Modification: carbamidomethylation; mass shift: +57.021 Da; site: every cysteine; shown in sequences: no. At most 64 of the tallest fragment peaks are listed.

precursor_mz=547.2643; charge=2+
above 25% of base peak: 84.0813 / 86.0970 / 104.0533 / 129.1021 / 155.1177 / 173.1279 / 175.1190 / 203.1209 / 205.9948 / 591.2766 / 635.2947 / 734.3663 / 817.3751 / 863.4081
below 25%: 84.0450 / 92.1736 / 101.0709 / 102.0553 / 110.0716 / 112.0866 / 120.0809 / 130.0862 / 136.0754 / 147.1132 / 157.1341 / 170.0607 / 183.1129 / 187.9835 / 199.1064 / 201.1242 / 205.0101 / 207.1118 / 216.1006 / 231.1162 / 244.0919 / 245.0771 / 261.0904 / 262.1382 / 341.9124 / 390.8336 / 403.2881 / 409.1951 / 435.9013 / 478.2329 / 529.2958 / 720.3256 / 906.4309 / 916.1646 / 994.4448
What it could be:
1. VMEVTETER	99%
Formula: C44H76N12O18S | Intensity explained: 39% | Bonds covered: 5 of 8 | Observed mass: 1092.514 Da | Order taken from the database: T5-E8
Peak labels: 175.1190 [y1], 635.2947 [y5], 734.3663 [y6], 863.4081 [y7], 994.4448 [y8], 231.1162 [b2], 203.1209 [a2], 84.0450 [immonium E-H2O], 102.0553 [immonium E], 104.0533 [immonium M], 112.0866 [immonium R-NH3]

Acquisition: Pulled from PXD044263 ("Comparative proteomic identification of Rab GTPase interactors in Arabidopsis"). Species sampled: Arabidopsis thaliana. The sample: strain: Col-0; material: roots; treatment: naphthyl acetic acid; dose: 5 µM; time: 3 days after treatment (17 days growth); medium: 0.3x Murashige and Skoog, 1% sucrose, liquid; extract: anti-GFP co-immunoprecipitation of crosslinked microsomes. Proteolysis: trypsin. Tandem mass spectra were obtained on Q Exactive.